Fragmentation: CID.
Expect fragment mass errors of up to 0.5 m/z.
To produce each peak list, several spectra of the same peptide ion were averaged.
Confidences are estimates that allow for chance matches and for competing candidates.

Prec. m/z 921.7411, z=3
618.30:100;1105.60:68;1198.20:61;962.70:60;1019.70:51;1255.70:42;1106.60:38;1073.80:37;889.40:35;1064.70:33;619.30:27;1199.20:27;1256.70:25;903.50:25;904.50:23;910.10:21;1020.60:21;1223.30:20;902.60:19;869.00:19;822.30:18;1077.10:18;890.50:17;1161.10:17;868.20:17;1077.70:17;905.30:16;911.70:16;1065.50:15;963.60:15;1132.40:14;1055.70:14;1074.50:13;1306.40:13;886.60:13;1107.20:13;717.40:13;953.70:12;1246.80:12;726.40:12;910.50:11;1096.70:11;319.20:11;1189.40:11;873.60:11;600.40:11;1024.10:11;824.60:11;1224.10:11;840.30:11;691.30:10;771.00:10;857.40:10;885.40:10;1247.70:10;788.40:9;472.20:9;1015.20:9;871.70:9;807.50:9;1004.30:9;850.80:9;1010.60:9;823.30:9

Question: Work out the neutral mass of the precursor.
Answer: From (m/z − 1.00728) × 3 we get 2762.201 Da.

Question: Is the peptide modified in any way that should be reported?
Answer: No modification to report.

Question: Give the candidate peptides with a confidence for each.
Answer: GPVDGQGDNPGTQAAEHGADTAVPSDGDK
Match confidence: high

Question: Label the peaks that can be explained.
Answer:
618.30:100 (y(6));1105.60:68 (y(23)^2);1198.20:61 (y(25)^2);962.70:60 (y(20)^2);1019.70:51 (y(21)^2);1255.70:42 (y(26)^2);1106.60:38 (?);1073.80:37 (b(23)^2);889.40:35 (y(9));1064.70:33 (b(23)-H2O^2);619.30:27 (y(6) M+1);1199.20:27 (?);1256.70:25 (?);903.50:25 (?);904.50:23 (?);910.10:21 (?);1020.60:21 (?);1223.30:20 (b(26)^2 or b(13));902.60:19 (?);869.00:19 (?);822.30:18 (b(9)-H2O);1077.10:18 (y(22)^2);890.50:17 (y(9) M+1);1161.10:17 (?);868.20:17 (?);1077.70:17 (?);905.30:16 (?);911.70:16 (?);1065.50:15 (?);963.60:15 (?);1132.40:14 (y(12));1055.70:14 (?);1074.50:13 (?);1306.40:13 (?);886.60:13 (?);1107.20:13 (?);717.40:13 (y(7));953.70:12 (?);1246.80:12 (?);726.40:12 (b(8) or y(15)-H2O^2);910.50:11 (?);1096.70:11 (?);319.20:11 (y(3));1189.40:11 (?);873.60:11 (?);600.40:11 (?);1024.10:11 (b(22)^2);824.60:11 (?);1224.10:11 (?);840.30:11 (b(9));691.30:10 (?);771.00:10 (y(16)^2);857.40:10 (?);885.40:10 (y(18)^2);1247.70:10 (?);788.40:9 (y(8));472.20:9 (?);1015.20:9 (?);871.70:9 (?);807.50:9 (b(17)-H2O^2);1004.30:9 (y(10));850.80:9 (?);1010.60:9 (?);823.30:9 (b(9)-H2O M+1)

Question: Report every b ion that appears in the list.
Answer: b9, b22 and b23.

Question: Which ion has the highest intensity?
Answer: The m/z 618.30 peak is y(6), meaning the last 6 residues (PSDGDK), charge 1+.